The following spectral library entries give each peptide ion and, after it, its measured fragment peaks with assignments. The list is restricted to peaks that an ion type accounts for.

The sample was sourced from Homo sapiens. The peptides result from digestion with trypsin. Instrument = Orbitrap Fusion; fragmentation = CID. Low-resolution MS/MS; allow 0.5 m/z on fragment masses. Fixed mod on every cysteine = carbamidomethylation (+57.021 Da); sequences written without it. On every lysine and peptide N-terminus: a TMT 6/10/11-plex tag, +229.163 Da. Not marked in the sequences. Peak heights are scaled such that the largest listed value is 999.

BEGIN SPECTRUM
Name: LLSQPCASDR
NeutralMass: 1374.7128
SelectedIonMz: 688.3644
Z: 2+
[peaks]
315.37 206 = a1
343.32 483 = b1
428.44 70 = a2
448.30 70 = y4
456.39 392 = b2
525.43 72 = b3-H2O
543.46 264 = b3
544.56 82 = b3 isotope
653.40 452 = b4-H2O
671.41 980 = b4
679.58 791 = p-H2O(2+)
705.22 640 = y6
706.33 95 = y6 isotope
816.23 107 = y7-NH3
833.18 102 = y7
920.39 744 = y8
928.36 156 = b6
999.54 230 = b7
1033.53 999 = y9
END SPECTRUM
Conf.: very high

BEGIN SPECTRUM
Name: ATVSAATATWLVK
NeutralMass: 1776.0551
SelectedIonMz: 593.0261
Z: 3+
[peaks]
376.30 402 = y1
377.19 61 = y1 isotope
407.30 30 = b7-H2O(2+)
416.29 26 = b7(2+)
442.88 119 = b8-H2O(2+)
451.96 28 = b8(2+)
475.34 568 = y2
476.50 83 = y2 isotope
493.47 203 = b9-H2O(2+)
501.28 21 = b3
502.39 131 = b9(2+)
586.57 282 = b10-H2O(2+) or y9-H2O(2+)
588.40 131 = y3 or b4
642.95 119 = b11-H2O(2+)
652.03 999 = b11(2+)
692.49 35 = b12-H2O(2+)
701.47 701 = b12(2+)
774.31 57 = y4
775.51 18 = y4 isotope
875.44 21 = y5
1003.36 31 = b9
END SPECTRUM
Conf.: very high